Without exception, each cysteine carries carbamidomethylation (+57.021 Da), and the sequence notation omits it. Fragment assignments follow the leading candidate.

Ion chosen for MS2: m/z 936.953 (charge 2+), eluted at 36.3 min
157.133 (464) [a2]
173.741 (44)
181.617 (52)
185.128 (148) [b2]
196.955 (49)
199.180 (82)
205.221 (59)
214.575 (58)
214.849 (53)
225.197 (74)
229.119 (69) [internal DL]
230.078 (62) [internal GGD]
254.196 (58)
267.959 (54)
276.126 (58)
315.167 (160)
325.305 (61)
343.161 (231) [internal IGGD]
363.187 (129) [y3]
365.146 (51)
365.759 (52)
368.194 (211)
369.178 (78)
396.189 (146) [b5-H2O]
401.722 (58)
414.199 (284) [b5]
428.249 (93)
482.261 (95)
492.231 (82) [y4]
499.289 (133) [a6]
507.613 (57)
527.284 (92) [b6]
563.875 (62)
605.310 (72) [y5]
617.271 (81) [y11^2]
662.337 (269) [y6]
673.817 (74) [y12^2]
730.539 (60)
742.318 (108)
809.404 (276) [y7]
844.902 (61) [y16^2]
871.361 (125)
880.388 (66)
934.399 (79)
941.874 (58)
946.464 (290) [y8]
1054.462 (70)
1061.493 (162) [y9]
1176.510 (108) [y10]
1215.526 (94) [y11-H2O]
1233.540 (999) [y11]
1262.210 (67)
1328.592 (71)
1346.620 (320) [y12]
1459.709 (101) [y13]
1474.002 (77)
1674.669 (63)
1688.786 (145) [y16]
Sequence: AIGGDLIGDDHFGLESEK
How sure: 99%
Modified residues: none
Elemental formula: C81H125N21O30
Monoisotopic mass: 1871.8901 Da
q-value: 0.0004
Protein match: Hypothetical lipoprotein (Fjoh_0823, A5FLQ8)
Position in protein: 28-45
Precursor neutral mass: 1871.891 Da
Cleavage: one end was not made by the enzyme
Residues the ladder does not order: A1-I2, G3-D5, S16-K18

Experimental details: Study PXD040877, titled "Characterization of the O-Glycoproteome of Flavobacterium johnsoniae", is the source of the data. The sample analysed here came from Flavobacterium johnsoniae UW101. Experimental condition: strain: UW101; extract: SDS-PAGE gel bands, trypsin digest. Proteins were digested with trypsin. MS/MS acquired on Orbitrap Fusion Lumos.